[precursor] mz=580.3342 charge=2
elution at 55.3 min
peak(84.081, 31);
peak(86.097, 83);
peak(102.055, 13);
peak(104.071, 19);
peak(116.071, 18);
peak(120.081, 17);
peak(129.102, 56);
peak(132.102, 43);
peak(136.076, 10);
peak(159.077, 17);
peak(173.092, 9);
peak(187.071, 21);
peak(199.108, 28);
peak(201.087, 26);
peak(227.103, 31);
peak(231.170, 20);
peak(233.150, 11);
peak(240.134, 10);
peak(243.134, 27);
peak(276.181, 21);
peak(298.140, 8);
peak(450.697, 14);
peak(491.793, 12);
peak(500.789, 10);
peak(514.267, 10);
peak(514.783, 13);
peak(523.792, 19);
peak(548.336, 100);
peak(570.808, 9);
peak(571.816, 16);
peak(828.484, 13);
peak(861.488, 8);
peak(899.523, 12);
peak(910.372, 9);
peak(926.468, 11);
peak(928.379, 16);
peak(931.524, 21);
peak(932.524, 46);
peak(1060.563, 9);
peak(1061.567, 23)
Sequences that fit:
1. KESEKIIAEL [0.90]
Chemical formula: C51H90N12O18; Precursor error: +3.7 ppm; Share of listed intensity explained: 29%; Source protein: Kinesin-like protein KIF1B (KIF1B, O60333); Location: 478-487; Precursor neutral mass: 1158.654 Da
Labelled peaks:
mz,ion
132.102,y1
828.484,b7
899.523,b8
514.783,b9++
243.134,y2-H2O
240.134,b2-H2O
571.816,precursor-NH3++
84.081,imm K-NH3
86.097,imm L/I
102.055,imm E

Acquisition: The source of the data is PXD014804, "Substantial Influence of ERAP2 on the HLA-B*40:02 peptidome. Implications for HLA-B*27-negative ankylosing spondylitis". Sample organism: Homo sapiens. Experimental condition: strain: HMy2.C1R transfected with HLA-B*40:02; material: B lymphoblastoid cells; extract: HLA class I-bound peptides (W6/32 immunoaffinity, acid elution). There was no protease digestion in this experiment. Peptides were fragmented with HCD and the spectra were recorded on Q Exactive.